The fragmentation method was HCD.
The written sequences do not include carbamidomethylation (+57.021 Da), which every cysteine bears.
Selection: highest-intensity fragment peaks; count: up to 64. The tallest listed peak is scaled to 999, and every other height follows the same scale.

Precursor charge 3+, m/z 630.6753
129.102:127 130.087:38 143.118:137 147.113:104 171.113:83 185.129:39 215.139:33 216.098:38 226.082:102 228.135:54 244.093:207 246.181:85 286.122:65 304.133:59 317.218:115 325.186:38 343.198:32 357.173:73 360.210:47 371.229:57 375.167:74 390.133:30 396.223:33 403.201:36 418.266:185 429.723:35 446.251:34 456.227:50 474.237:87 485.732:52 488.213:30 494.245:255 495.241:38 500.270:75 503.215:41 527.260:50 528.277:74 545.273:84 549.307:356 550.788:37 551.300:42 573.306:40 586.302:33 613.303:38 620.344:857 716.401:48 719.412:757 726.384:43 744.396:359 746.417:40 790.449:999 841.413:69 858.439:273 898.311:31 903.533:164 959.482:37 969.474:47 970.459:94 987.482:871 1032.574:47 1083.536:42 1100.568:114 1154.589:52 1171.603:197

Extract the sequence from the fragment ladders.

The neutral mass is 1889.004 Da for the 3+ precursor at m/z 630.6753.

Reading from the C-terminal end, the y series starts at water plus a proton (19.018):
y1 147.113: +128.095 = K
y2 246.181: +99.068 = V
y3 317.218: +71.037 = A
y4 418.266: +101.048 = T
y5 549.307: +131.041 = M
y6 620.344: +71.037 = A
y7 719.412: +99.068 = V
y8 790.449: +71.037 = A
y9 903.533: +113.084 = L/I
y10 1032.574: +129.041 = E
MH+ - last y ion: 857.44 = an unread stretch

b ladder, read from the N-terminal end, beginning with a proton (1.007):
b? 371.229: +370.222 = an unread stretch
b? 500.270: +129.041 = E
b? 744.396: +244.126 = tentatively F + P, or L/I + M, order unknown
b? 858.439: +114.043 = N
b? 987.482: +129.043 = E
b? 1100.568: +113.086 = L/I
b? 1171.603: +71.035 = A

Combined: {370.222}E{244.126}NELAVAMTAVK. These steps give only the mass of each gap. Read L as L or I.

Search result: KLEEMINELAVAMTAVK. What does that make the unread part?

Gap 370.222 -> KLE (370.222)
Gap 244.126 -> MI (244.125)
Peptide mass: 1889.000 Da (calculated).

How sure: 99%
Peak identities: 129.102 y1-H2O, 130.087 y1-NH3, 143.118 int(AV-CO), 147.113 y1, 171.113 int(AV), 185.129 int(LA), 216.098 int(NE-CO), 226.082 int(NE-H2O), 228.135 int(IN), 244.093 int(NE), 246.181 y2, 286.122 int(AMT-H2O), 304.133 int(AMT), 317.218 y3, 360.210 y7++, 371.229 b3, 375.167 int(AMTA), 390.133 int(EEM), 403.201 int(VAMT), 418.266 y4, 429.723 b7++, 485.732 b8-NH3++, 488.213 int(EMIN), 494.245 b8++, 500.270 b4, 503.215 int(LEEM), 549.307 y5, 550.788 b9++, 586.302 b10++, 613.303 b5-H2O, 620.344 y6, 716.401 a6, 719.412 y7, 726.384 b6-H2O, 744.396 b6, 790.449 y8, 841.413 b7-NH3, 858.439 b7, 903.533 y9, 959.482 a8, 969.474 b8-H2O, 970.459 b8-NH3, 987.482 b8, 1032.574 y10, 1083.536 b9-NH3, 1100.568 b9, 1171.603 b10